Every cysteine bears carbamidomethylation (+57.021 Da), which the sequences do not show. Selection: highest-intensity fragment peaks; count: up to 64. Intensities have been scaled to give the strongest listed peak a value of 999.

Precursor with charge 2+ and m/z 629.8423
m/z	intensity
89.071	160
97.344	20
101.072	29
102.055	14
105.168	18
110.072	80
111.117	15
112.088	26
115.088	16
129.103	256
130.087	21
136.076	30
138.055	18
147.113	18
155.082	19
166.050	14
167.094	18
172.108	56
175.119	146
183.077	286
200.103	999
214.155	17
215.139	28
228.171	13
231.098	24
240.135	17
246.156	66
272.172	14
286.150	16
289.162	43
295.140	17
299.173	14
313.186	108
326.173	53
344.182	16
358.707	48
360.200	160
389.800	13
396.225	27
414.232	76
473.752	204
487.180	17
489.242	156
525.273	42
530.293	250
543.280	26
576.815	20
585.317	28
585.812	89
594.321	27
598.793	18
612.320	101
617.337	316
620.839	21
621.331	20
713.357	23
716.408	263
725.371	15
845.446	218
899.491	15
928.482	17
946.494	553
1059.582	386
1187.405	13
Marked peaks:
101.072,imm Q
102.055,imm E
112.088,imm R-17
172.108,a2
175.119,y1
183.077,b2-17
200.103,b2
215.139,IT internal
228.171,VK internal
231.098,TE internal
289.162,y3
313.186,b3
326.173,ITE-18 internal
344.182,ITE internal
358.707,y7(2+)
360.200,y4
396.225,b4-18
414.232,b4
473.752,y9(2+)
489.242,y5
525.273,b5-18
530.293,y10(2+)
543.280,b5
585.317,y11-18(2+)
585.812,y11-17(2+)
594.321,y11(2+)
617.337,y6
620.839,parent-18(2+)
621.331,parent-17(2+)
716.408,y7
845.446,y8
899.491,b8
928.482,y9-18
946.494,y9
1059.582,y10
Proposed peptide: AQITEVKEAGGR
Assignment confidence: firm
Mods: none; Elemental formula: C52H91N17O19; Calculated mass: 1257.6677 Da; Mass error: +1.9 ppm; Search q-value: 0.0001; Observed mass: 1257.670 Da; Residues whose order the peaks leave open: none

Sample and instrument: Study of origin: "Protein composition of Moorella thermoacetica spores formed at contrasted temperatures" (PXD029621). Sample source (organism): Moorella thermoacetica ATCC 39073. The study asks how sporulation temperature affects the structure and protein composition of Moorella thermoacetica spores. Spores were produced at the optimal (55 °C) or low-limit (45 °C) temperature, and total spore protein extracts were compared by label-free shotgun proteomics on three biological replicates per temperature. Recorded for this sample: strain: ATCC 39073; material: spores; treatment: sporulation at 55 °C; medium: meat liver agar; extract: total spore protein extract. The proteins underwent trypsin digestion. Instrument: Exactive Plus (fragmentation by HCD).